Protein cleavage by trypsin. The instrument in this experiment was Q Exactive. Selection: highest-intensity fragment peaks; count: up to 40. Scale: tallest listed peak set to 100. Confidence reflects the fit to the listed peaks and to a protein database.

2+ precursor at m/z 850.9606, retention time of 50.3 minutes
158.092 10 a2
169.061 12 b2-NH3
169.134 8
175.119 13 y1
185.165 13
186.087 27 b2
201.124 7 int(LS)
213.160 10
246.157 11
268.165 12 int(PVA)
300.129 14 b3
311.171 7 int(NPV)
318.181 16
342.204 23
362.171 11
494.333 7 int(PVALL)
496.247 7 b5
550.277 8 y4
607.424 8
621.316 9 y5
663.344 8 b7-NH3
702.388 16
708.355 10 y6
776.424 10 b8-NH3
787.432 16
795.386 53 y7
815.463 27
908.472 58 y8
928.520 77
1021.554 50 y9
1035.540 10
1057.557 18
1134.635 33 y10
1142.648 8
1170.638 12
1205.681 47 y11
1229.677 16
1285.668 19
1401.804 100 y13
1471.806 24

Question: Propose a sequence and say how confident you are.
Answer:
1. NANPVALLLSSAMMLR (confident)

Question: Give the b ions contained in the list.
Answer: b2, b3 and b5.

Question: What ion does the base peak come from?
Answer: At m/z 1401.804 the ion is y13, which denotes the last 13 residues (PVALLLSSAMMLR), charge 1+.